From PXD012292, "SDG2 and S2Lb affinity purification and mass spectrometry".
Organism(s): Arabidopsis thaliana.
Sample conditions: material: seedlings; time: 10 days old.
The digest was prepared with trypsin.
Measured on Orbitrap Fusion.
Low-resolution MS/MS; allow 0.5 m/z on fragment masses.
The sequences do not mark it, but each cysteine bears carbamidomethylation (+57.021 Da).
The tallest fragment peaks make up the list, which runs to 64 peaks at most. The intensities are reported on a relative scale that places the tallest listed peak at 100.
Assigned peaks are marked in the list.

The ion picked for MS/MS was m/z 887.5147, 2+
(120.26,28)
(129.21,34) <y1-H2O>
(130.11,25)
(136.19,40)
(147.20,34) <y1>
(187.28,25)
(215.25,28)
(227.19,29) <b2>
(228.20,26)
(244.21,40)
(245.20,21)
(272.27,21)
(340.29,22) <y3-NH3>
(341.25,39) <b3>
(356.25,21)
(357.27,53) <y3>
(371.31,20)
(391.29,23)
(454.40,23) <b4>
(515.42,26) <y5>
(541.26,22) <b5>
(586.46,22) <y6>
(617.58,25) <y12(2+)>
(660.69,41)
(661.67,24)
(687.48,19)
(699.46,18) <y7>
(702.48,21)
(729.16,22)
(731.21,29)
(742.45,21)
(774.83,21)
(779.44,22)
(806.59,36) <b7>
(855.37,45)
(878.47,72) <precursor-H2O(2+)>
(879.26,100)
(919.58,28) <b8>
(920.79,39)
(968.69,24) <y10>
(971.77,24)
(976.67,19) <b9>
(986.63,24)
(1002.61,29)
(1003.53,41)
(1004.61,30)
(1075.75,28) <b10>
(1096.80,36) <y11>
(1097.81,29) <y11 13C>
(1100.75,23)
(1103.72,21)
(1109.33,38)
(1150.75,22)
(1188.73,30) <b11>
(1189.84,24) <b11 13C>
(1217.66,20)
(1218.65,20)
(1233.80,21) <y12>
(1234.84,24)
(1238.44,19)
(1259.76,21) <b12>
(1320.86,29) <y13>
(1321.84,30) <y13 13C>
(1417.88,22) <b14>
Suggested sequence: [Acetyl]-ALNLSHQLGVLAGTPIK
Confidence: secure
Modified residues: acetylation on the N-terminus; Elemental formula: C80H136N22O23; Precursor mass error: -0.0 ppm; Intensity explained: 43%